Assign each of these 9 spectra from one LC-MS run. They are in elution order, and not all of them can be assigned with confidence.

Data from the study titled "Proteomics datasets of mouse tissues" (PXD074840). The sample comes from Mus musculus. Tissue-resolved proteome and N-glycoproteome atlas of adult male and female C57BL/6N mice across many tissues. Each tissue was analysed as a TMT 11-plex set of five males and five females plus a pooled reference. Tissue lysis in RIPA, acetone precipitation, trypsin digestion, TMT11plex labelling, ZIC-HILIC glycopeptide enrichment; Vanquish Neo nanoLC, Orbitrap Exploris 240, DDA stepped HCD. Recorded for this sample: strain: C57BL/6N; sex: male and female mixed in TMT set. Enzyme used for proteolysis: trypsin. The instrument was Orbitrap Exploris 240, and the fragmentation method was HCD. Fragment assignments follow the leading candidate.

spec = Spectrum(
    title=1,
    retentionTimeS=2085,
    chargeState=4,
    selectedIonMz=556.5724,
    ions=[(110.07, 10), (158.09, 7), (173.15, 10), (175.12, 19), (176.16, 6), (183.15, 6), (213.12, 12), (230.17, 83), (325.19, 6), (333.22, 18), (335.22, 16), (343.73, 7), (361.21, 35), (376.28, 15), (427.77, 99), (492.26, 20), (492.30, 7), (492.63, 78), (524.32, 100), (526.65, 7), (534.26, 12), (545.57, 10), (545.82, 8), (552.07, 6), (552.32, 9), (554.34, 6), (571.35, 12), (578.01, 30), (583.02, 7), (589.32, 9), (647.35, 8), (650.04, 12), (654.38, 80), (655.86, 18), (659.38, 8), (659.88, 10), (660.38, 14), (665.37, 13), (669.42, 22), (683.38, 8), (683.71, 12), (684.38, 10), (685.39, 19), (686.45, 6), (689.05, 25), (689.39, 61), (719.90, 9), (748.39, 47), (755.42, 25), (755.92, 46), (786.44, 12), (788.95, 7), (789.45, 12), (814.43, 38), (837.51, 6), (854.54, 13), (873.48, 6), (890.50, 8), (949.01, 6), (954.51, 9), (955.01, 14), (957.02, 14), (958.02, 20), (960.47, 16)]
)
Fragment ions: intact tag 230.17, b7+++ 492.63, y7 748.39, y12+++ 578.01, b2 492.26, y1 175.12, y9 960.47, y5 534.26, b12+++ 650.04, parent-NH3++++ 552.32, y6 647.35, b10+++ 583.02, y1-NH3 158.09, parent-H2O++++ 552.07
Candidates, best first:
- [+229.1629]-FDGK[+229.1629]K[+229.1629]PDTLGSNTR, 0.99
Probable second peptide in the scan: [+229.1629]-MPINEPAPGRK[+229.1629] (3+, m/z 556.66): y1 376.28, b3 571.35, b4 685.39, y4 686.45, b5 814.43, y6 854.54

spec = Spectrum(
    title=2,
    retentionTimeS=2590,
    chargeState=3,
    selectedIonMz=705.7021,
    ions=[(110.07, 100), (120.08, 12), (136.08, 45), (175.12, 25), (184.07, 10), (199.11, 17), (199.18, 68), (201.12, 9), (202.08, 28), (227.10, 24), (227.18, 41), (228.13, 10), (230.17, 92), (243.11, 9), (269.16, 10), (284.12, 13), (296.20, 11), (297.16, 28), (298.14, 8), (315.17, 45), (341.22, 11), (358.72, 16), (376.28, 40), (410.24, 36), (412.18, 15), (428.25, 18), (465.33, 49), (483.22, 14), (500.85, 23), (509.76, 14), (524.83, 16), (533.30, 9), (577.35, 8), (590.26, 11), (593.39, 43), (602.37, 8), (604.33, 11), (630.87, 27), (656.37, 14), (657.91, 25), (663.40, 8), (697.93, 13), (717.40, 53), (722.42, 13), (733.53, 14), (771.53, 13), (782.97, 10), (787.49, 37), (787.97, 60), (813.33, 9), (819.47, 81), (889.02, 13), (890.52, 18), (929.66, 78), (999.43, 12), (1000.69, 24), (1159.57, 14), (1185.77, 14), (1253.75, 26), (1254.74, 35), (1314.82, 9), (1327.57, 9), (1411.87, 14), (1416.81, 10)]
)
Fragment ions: imm(H) 110.07, intact tag 230.17, y7 819.47, b4 717.40, y7++ 410.24, y1 175.12, b2-H2O 227.10, b8 1159.57, y6 722.42, imm(F) 120.08, b3 602.37
Candidates, best first:
- [+42.0106]-TTK[+229.1629]DPESEHPSVTLFR, 0.90

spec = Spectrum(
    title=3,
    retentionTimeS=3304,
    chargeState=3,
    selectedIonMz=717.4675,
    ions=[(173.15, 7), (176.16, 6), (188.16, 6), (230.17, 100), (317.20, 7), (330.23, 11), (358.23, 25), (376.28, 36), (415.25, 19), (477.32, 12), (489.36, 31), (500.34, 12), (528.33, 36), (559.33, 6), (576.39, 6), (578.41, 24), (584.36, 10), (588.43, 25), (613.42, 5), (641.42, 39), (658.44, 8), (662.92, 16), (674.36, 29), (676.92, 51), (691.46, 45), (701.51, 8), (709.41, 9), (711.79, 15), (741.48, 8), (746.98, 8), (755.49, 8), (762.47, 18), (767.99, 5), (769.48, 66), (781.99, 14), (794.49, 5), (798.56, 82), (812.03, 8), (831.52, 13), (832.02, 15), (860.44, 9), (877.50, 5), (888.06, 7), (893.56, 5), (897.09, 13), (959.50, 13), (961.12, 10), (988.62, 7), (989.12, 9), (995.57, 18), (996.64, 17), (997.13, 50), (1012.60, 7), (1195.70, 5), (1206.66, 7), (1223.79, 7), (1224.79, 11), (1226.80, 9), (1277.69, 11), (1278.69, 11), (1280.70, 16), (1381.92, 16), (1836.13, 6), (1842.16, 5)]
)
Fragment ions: intact tag 230.17, y5 798.56, b5 769.48, b8++ 676.92, y8++ 691.46, b4 641.42, b3 528.33, y1 376.28, y2 489.36, y3 588.43, b1 358.23, y6++ 578.41, b2 415.25, b7 995.57, y8 1381.92, b11++ 13C 832.02, parent-NH3+++ 711.79, b10++ 781.99, y12++ 897.09, b11++ 831.52, a3 500.34, a1 330.23, int(PEK[+229.1629]) 584.36, a5 741.48, y10++ 812.03, y9++ 755.49, y4 701.51, y9-NH3++ 746.98, b12++ 888.06, a4 613.42, int(PEK[+229.1629]PI) 794.49, int(PEK[+229.1629]PIV) 893.56
Candidates, best first:
- [+229.1629]-QGLLQPEK[+229.1629]PIVLK[+229.1629], 0.50
- [+229.1629]-QGILQPEK[+229.1629]PIVLK[+229.1629], 0.50
The I/L forms fit the peaks equally well.
Probable second peptide in the scan: [+229.1629]-SLEDWVTK[+229.1629] (2+, m/z 718.41): y2 477.32, b3 559.33, y3 576.39, b4 674.36, y4 762.47, b5 860.44, y5 877.50, b6 959.50

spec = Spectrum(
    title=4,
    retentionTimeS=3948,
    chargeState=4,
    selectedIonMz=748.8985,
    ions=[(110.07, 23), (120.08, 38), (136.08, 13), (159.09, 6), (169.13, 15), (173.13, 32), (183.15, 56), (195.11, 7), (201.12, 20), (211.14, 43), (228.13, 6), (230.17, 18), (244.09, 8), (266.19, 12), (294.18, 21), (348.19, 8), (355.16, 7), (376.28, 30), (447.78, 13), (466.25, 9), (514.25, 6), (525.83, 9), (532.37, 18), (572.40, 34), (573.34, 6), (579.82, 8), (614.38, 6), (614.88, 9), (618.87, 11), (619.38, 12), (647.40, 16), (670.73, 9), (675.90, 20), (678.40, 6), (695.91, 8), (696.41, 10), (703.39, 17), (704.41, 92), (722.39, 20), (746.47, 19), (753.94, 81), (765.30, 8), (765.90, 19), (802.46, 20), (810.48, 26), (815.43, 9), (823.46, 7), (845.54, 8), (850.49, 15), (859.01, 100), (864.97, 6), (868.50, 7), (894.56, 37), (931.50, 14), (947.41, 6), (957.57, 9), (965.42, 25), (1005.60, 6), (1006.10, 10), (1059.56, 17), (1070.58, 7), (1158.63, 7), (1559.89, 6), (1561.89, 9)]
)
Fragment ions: y1 376.28, imm(H) 110.07, b10++ 765.90, intact tag 230.17, y6 850.49, imm(Y) 136.08, b4 815.43, y4 678.40, b12++ 864.97, imm(W) 159.09
Candidates, best first:
- [+229.1629]-REWNILC[+57.0215]ITDVVYNHTATNSK[+229.1629], 0.90

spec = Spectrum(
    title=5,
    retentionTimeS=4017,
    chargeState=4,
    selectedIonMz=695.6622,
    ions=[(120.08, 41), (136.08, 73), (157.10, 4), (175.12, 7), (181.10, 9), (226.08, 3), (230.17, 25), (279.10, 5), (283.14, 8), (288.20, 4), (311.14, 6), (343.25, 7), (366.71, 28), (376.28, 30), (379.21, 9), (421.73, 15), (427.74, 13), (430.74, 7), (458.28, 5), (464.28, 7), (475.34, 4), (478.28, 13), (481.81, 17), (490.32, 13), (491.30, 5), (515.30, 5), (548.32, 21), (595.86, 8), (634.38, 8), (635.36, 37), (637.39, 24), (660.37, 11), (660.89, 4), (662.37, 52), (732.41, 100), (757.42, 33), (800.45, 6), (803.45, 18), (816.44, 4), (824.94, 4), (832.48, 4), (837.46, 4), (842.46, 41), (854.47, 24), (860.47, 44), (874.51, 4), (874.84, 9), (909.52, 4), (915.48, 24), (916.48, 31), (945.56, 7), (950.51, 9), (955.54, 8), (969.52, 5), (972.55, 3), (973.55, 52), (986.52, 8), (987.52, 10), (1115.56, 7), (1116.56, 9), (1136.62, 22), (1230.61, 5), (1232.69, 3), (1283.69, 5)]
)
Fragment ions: b11++ 860.47, imm(F) 120.08, y1 376.28, intact tag 230.17, b4++ 481.81, b6++ 595.86, y2 475.34, b10-NH3++ 816.44, b10++ 824.94, y12++ 909.52
Candidates, best first:
- [+229.1629]-K[+229.1629]IFDIDEAEEAIK[+229.1629]DVK[+229.1629], 0.90
Probable second peptide in the scan: [+229.1629]-IFFYDAENPPGSEVLR (3+, m/z 695.03): y1 175.12, y2 288.20, b2 490.32, b3 637.39, y6 660.37, y7 757.42, b4 800.45, y8 854.47, b5 915.48, b6 986.52, b7 1115.56

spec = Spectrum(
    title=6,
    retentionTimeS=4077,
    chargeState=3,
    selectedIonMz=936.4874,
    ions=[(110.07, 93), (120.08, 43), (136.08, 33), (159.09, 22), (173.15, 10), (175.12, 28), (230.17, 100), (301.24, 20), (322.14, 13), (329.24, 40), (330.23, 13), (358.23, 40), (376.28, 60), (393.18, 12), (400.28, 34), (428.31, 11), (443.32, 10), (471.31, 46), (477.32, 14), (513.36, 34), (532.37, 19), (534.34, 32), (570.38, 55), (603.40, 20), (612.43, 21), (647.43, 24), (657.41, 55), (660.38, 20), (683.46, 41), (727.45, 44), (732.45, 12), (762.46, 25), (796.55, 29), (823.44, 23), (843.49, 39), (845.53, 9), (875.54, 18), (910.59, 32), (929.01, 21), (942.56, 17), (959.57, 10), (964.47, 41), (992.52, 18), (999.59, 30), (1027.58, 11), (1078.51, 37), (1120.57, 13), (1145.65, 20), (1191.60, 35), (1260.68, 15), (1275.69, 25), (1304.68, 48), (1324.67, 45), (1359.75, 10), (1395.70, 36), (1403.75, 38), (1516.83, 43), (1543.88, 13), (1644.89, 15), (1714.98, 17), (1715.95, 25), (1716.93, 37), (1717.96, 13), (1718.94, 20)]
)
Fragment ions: intact tag 230.17, imm(H) 110.07, b5 657.41, y11 1324.67, imm(F) 120.08, b1 329.24, b6 843.49, y12 1395.70, imm(Y) 136.08, b8 999.59, y1 175.12, b10 1275.69, imm(W) 159.09, a1 301.24, y8 992.52, b7 942.56, y9 1120.57
Candidates, best first:
- [+229.1629]-VLSGAWVGFEHAGFQGQQYVLER, 0.99

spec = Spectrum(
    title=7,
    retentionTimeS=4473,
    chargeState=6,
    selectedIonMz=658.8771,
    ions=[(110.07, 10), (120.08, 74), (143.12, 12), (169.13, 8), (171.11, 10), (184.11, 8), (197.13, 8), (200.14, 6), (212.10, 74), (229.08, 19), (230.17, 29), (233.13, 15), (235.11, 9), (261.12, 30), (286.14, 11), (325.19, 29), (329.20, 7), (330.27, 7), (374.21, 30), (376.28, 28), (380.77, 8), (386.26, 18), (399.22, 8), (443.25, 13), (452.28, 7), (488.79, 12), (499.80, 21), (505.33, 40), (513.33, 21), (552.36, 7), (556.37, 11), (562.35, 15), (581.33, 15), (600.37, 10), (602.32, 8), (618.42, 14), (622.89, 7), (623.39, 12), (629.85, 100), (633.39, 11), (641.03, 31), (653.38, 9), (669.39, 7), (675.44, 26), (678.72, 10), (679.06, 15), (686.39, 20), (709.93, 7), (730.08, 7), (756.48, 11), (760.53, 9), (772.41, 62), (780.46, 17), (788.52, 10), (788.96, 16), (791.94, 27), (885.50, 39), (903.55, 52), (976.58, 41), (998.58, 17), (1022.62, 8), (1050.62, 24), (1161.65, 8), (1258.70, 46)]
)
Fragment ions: b15+++ 641.03, intact tag 230.17, b12-H2O++ 780.46, y12++ 788.96, b16+++ 13C 679.06, b16+++ 678.72, imm(H) 110.07, y9++ 653.38, y10++ 709.93, b18+++ 730.08, y7++ 552.36
Candidates, best first:
- [+229.1629]-K[+229.1629]VADALANAAGHLDDLPGALSALSDLHAHK[+229.1629]LR, 0.90

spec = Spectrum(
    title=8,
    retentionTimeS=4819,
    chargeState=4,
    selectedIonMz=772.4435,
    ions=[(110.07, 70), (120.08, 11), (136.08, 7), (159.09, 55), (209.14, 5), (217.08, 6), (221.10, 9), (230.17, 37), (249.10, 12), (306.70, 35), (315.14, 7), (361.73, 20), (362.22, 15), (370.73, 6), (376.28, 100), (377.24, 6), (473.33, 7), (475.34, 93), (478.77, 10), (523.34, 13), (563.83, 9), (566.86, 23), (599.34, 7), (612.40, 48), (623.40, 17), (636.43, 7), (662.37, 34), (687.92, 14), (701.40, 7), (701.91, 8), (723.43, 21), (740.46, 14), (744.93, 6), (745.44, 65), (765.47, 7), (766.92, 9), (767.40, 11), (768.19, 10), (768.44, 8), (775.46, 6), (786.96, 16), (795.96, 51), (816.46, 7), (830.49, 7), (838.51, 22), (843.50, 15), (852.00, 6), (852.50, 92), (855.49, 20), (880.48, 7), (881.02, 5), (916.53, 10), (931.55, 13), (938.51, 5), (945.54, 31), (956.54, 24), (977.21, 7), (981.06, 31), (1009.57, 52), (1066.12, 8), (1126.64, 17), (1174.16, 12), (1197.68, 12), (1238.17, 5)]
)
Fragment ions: y1 376.28, y2 475.34, b11++ 852.50, imm(H) 110.07, b9++ 745.44, imm(W) 159.09, b14++ 1009.57, b10++ 795.96, y3 612.40, intact tag 230.17, y3++ 306.70, b4 662.37, b13++ 981.06, b12++ 945.54, y6 956.54, b6++ 566.86, y4-NH3 723.43, y5 855.49, y8 1126.64, b7++ 623.40, b10-H2O++ 786.96, b11-H2O++ 843.50, y4-NH3++ 362.22, y4 740.46, b8++ 687.92, b17++ 1174.16, y9 1197.68, imm(F) 120.08, y6++ 478.77, parent-NH3++++ 768.19, y8++ 563.83, parent-NH3++++ 13C 768.44, b15++ 1066.12, y9++ 599.34, int(WAG) 315.14, b1 377.24, int(DT) 217.08, y4++ 370.73, b5 775.46, b18++ 1238.17
Candidates, best first:
- [+229.1629]-FGLDLK[+229.1629]LEDTLWAGLTDQHVK[+229.1629], 0.99

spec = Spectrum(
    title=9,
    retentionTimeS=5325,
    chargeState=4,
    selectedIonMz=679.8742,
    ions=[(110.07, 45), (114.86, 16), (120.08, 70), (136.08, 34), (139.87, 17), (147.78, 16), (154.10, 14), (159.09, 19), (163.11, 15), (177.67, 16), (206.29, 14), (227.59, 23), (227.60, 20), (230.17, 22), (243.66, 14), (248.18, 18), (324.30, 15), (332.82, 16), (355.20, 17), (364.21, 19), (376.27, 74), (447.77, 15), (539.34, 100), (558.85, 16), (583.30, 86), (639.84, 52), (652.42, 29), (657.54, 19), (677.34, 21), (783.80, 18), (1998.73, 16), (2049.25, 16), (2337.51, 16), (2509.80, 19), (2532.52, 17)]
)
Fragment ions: y2 539.34, b7++ 583.30, y1 376.27, imm(F) 120.08, b8++ 639.84, imm(H) 110.07, imm(Y) 136.08, y3 652.42, intact tag 230.17, b4++ 364.21
Candidates, best first:
- [+229.1629]-NFHVFYQLLSGASEELLYK[+229.1629], 0.90